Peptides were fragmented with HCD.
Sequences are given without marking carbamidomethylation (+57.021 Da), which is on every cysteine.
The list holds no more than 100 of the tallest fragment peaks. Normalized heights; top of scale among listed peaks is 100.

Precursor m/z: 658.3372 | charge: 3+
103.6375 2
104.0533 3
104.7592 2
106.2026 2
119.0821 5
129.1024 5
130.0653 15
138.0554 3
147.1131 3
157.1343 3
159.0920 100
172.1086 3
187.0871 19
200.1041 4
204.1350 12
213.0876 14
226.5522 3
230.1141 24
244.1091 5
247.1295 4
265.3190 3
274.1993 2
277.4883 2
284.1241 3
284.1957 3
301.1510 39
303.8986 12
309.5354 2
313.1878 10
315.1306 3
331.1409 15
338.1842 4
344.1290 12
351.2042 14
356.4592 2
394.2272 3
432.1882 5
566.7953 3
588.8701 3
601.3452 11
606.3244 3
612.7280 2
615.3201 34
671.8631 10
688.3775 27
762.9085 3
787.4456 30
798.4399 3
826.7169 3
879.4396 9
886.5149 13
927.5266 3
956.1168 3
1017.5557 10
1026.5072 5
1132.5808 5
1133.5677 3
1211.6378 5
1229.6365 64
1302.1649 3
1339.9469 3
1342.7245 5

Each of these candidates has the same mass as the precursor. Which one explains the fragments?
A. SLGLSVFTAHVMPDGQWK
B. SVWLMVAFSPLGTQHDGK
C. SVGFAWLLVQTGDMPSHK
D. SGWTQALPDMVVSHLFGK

Answer: D
Matched ions (b and y): 1 for A, 2 for B, 1 for C and 17 for D.

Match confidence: 99%
Fragment matches: 147.1131 -> y_1, 204.1350 -> y_2, 351.2042 -> y_3, 601.3452 -> y_5, 688.3775 -> y_6, 787.4456 -> y_7, 394.2272 -> y_7++, 886.5149 -> y_8, 1017.5557 -> y_9, 1132.5808 -> y_10, 566.7953 -> y_10++, 1229.6365 -> y_11, 615.3201 -> y_11++, 1342.7245 -> y_12, 671.8631 -> y_12++, 331.1409 -> b_3, 432.1882 -> b_4, 129.1024 -> y_1-H2O, 172.1086 -> internal QA-CO, 200.1041 -> internal QA, 213.0876 -> internal PD, 230.1141 -> internal TQ, 244.1091 -> internal GW, 301.1510 -> internal TQA, 313.1878 -> internal QAL, 338.1842 -> internal SHL, 344.1290 -> internal PDM, 104.0533 -> Imm-M, 159.0920 -> Imm-W